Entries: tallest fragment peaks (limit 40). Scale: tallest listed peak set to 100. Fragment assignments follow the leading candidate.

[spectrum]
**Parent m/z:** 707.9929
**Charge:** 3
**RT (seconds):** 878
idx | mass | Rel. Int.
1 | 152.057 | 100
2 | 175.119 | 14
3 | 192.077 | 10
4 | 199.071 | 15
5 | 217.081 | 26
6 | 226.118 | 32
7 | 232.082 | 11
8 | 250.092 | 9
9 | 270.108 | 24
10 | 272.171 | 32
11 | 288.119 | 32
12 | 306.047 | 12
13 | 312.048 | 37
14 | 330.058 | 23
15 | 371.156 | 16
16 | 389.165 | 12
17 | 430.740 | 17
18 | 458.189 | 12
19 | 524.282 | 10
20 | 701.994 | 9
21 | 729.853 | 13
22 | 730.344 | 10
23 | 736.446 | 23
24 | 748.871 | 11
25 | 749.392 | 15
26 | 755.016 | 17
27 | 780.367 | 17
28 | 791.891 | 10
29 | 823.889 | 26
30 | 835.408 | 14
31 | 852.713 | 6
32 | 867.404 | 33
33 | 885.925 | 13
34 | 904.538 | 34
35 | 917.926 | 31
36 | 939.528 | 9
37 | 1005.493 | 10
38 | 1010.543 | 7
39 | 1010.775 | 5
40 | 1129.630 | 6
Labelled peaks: y1 +R at 175.119, y8 at 1005.493, y12(2+) at 729.853, y13(2+) +T at 780.367, y14(2+) +S at 823.889, y15(2+) +S at 867.404, y16(2+) +T at 917.926, b2 +[Formyl]-ST at 217.081, b3 +A at 288.119, b4 +T at 389.165, y14-64(2+) at 791.891, y15-64(2+) at 835.408, y16-64(2+) at 885.925, b2-18 at 199.071, b3-18 at 270.108, b4-18 at 371.156, b5-18 at 458.189, prec-18(3+) at 701.994
Hits:
1) [Formyl]-STATSSTTSQHHIM[Oxidation]GVYNR (confidence 40%)
Precursor neutral mass: 2120.957 Da

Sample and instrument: In terms of species, the sample is from Caulobacter vibrioides NA1000. Recorded for this sample: strain: NA1000; material: cells; genotype: wild type; time: exponential phase; medium: PYE; extract: SCX fraction, IMAC phosphopeptide enrichment. Digestion protease: trypsin. Precursors were fragmented using HCD; instrument: Q Exactive.